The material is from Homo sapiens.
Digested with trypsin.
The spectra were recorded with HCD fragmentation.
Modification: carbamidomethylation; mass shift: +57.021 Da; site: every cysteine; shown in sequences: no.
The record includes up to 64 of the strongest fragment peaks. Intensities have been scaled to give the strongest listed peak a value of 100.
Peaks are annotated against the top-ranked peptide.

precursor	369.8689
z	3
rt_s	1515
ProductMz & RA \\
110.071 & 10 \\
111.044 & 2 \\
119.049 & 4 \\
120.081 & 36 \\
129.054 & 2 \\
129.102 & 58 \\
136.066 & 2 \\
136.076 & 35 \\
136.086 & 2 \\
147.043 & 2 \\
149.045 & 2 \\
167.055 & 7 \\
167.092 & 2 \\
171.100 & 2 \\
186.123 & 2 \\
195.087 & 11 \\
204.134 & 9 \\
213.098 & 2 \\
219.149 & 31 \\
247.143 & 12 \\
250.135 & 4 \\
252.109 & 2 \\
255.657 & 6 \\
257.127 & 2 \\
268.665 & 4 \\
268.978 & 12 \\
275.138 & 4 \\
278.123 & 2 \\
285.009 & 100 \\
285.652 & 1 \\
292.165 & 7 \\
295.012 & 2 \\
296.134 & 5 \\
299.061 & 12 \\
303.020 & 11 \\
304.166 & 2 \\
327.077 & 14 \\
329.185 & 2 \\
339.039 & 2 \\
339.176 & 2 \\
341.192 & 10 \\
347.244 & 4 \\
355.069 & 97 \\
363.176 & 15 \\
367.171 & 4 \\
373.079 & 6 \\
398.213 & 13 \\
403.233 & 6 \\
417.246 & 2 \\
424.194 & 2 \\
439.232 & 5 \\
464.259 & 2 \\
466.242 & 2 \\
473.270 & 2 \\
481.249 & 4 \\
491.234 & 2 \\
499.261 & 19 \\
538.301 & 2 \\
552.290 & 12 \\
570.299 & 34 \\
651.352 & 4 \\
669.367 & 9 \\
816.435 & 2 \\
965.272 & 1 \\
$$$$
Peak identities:
imm(H) 110.07
imm(F) 120.08
y1-H2O+ 129.10
imm(Y) 136.08
y3++ 171.10
y2-H2O+ 186.12
y2+ 204.13
y5++ 250.14
int GHG 252.11
b2-NH3+ 275.14
int TGH-H2O 278.12
y6++ 285.65
b2+ 292.17
int TGH 296.13
y3+ 341.19
int ATGH 367.17
y4+ 398.21
b3+ 439.23
y9-NH3++ 464.26
b9++ 481.25
y5+ 499.26
b4+ 538.30
y6-H2O+ 552.29
y6+ 570.30
y7-H2O+ 651.35
y7+ 669.37
y8+ 816.44
Top candidate: YKFVATGHGK
Est. probability: 99%
Formula: C52H78N14O13
Precursor error: -2.2 ppm
Bond coverage: 8 of 9
Protein match: Lymphocyte-specific protein 1 (LSP1, P33241)
Precursor neutral mass: 1106.585 Da